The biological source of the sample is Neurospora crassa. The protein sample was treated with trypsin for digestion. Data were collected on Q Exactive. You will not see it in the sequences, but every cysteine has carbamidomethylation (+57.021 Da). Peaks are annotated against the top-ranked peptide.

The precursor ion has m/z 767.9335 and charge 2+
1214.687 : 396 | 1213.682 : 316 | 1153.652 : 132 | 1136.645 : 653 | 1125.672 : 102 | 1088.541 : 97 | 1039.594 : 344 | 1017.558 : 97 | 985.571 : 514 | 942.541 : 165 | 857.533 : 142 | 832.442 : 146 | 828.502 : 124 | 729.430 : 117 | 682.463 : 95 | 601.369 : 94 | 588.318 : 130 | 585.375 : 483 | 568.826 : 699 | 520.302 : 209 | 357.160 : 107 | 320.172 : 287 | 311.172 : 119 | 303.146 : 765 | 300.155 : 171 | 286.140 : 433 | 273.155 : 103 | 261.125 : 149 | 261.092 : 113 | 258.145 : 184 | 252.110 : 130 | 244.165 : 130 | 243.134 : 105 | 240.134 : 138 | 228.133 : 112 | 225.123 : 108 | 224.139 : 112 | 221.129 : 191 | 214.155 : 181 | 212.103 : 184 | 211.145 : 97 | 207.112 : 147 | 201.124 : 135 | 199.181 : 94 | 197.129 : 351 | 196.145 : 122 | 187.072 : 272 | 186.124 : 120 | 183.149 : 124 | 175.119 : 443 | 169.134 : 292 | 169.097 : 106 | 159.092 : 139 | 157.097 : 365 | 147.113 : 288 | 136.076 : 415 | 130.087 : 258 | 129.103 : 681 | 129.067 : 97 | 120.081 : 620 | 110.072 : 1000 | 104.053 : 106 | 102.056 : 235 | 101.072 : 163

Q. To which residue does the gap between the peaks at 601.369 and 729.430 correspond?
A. Gap of 128.061 observed, consistent with residue mass 128.059 for glutamine (Q).

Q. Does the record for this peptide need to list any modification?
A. No.

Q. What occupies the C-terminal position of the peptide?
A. Arginine, symbol R.

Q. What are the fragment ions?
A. 101.07 is imm. Q | 102.06 is imm. E | 129.10 is a2 | 157.10 is b2 | 175.12 is y1 | 258.15 is a3 | 286.14 is b3 | 300.16 is internal-GEL | 311.17 is internal-PNV | 520.30 is y9^2 | 568.83 is y10^2 | 601.37 is y5 | 729.43 is y6 | 828.50 is y7 | 942.54 is y8 | 1039.59 is y9 | 1136.65 is y10

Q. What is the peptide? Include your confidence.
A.
  VGELPPNVQEIIAR	99%